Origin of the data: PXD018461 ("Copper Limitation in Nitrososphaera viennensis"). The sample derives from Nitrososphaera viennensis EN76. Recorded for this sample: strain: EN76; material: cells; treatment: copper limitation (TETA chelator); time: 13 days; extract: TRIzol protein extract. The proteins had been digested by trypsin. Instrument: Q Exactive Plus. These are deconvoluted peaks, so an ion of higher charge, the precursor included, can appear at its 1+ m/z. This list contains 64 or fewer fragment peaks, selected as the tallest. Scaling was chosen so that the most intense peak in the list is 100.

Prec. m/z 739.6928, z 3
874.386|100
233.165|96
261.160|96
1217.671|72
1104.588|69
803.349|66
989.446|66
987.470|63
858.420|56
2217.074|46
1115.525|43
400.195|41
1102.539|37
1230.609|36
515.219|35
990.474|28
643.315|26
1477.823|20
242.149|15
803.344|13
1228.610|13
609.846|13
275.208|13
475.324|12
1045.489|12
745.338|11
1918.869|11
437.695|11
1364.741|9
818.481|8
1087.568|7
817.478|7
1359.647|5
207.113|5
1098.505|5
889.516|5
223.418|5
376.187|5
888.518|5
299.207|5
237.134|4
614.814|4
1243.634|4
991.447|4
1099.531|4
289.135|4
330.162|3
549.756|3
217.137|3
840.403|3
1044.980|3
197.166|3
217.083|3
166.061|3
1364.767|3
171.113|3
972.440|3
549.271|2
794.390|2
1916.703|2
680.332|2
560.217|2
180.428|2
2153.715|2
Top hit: KGLSEDDLMIQLAC(cam)KDAN(-nh3)GR (70%)
Fragment annotation: 874.39 -> y8, 989.45 -> b9, 987.47 -> y9, 858.42 -> b8, 2217.07 -> p, 1115.53 -> y10, 400.20 -> y4, 1102.54 -> b10, 1230.61 -> b11, 515.22 -> y5, 643.32 -> y6, 242.15 -> internal IQ, 803.34 -> y7, 1228.61 -> y11, 745.34 -> b7, 1918.87 -> y17, 437.70 -> y8++, 1359.65 -> y12, 1098.51 -> y10-NH3, 299.21 -> b3, 614.81 -> y11++, 289.14 -> internal C(cam)K, 549.76 -> y10-NH3++, 840.40 -> b8-H2O, 1044.98 -> y19++, 217.08 -> internal SE, 171.11 -> internal GL, 972.44 -> b9-NH3, 549.27 -> y10-H2O++, 794.39 -> y14++, 680.33 -> y12++